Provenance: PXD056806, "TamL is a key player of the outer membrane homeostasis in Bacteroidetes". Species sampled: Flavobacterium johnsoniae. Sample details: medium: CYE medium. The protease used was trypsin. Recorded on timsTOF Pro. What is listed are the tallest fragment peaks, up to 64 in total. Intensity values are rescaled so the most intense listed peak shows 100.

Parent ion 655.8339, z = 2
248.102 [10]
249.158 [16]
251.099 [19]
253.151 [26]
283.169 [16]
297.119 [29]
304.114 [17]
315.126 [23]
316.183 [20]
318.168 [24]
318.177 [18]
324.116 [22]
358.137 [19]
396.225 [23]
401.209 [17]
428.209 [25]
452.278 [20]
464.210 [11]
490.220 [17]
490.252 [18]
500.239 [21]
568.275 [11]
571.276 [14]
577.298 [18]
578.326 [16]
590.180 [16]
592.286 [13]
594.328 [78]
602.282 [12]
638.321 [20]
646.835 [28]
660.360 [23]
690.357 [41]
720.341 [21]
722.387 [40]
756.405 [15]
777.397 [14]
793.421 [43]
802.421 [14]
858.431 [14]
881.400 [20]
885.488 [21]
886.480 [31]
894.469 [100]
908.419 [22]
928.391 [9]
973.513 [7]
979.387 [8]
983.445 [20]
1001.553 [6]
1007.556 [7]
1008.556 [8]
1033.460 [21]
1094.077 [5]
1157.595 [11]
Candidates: {"SDTITAQYLNGK": "99%"}
Modified residues: none | Chemical formula: C56H91N15O21 | Error: +1.4 ppm | Bonds covered: 6 of 11 | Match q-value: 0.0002 | Observed mass: 1309.653 Da | Order not shown by the fragments: S1-T3, Y8-L9, N10-K12
Peak labels: y3 +NGK 318.18; y5 +YL 594.33; y6 +Q 722.39; y7 +A 793.42; y8 +T 894.47; y9 +I 1007.56; b3 +SDT 304.11; y5-NH3 577.30; b5-H2O 500.24; b6-H2O 571.28; precursor-H2O++ 646.84; y9 isotope 1008.56